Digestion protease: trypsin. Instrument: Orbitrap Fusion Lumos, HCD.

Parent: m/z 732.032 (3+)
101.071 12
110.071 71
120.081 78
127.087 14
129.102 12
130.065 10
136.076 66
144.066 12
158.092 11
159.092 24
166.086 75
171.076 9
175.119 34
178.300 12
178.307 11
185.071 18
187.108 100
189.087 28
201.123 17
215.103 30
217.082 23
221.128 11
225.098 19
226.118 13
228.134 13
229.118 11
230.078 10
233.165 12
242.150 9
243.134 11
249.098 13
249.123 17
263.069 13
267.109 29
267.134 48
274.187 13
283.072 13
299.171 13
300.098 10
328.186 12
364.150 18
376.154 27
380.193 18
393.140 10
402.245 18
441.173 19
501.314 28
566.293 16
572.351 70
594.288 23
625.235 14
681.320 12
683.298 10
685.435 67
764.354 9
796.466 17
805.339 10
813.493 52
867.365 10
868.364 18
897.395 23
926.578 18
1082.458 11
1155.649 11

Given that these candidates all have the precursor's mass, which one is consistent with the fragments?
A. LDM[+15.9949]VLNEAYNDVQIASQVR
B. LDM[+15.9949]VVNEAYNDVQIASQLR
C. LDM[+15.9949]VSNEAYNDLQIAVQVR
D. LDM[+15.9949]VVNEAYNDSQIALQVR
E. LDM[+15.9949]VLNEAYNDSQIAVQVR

C
Ion matches (b and y): 5 for A, 3 for B, 12 for C, 5 for D and 9 for E.

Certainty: almost certain, 99%
Ions assigned:
101.07  imm. Q
136.08  imm. Y
158.09  y(1)-NH3
175.12  y(1)
201.12  a(2)
229.12  b(2)
274.19  y(2)
299.17  internal AVQ
364.15  internal EAY
376.15  b(3)
393.14  internal YND
402.25  y(3)
501.31  y(4)
572.35  y(5)
685.44  y(6)
796.47  y(7)-NH3
805.34  b(7)
813.49  y(7)
926.58  y(8)
1155.65  y(10)